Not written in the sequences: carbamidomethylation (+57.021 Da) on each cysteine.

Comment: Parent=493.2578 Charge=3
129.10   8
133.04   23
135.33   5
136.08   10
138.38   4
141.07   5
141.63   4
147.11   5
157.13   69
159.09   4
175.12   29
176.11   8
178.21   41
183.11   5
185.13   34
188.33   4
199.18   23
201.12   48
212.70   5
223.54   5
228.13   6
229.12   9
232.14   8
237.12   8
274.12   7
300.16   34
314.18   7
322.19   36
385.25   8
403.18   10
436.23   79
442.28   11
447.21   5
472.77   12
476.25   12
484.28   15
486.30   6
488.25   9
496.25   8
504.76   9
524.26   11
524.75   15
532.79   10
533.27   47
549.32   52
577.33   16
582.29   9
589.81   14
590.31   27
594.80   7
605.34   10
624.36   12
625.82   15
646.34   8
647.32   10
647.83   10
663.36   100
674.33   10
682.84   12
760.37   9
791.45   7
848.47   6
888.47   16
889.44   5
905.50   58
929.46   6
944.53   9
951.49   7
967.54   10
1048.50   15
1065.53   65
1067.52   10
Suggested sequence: LADICK[GG]NLNFR
Confidence in the match: 99%
PTMs: a diglycine remnant of ubiquitin on K6
Elemental formula: C63H104N20O19S
Precursor error: +0.6 ppm
Matched intensity: 65%
Backbone bonds with an ion: 10 of 10
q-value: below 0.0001
Protein match: Exosome complex exonuclease RRP44 (DIS3, Q9Y2L1)
Residues: 810-820
Taxon: Homo sapiens
Measured neutral mass: 1476.752 Da
Peak labels: 133.04 (imm C(cam)), 157.13 (a2), 175.12 (y1), 185.13 (b2), 201.12 (internal DI-28), 228.13 (internal NL), 229.12 (internal DI), 300.16 (b3), 322.19 (y2), 403.18 (internal CK[GG]), 436.23 (y3), 524.75 (y7-17^2), 533.27 (y7^2), 549.32 (y4), 589.81 (y8^2), 646.34 (y5-17), 647.32 (y9^2), 647.83 (y9^2 13C), 663.36 (y5), 674.33 (y10-17^2), 682.84 (y10^2), 888.47 (y6-17), 905.50 (y6), 929.46 (b7), 1048.50 (y7-17), 1065.53 (y7)

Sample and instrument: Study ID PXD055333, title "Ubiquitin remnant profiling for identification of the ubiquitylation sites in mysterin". Sample organism: Homo sapiens. The sample: strain: HEK293T; material: cells; genotype: mysterin RING finger and RZ finger mutant (H4014N/H4509A) overexpression; extract: K-ε-GG ubiquitin remnant peptide enrichment. Proteins were cut into peptides with trypsin. Fragmentation by HCD; spectra measured on Orbitrap Fusion Lumos.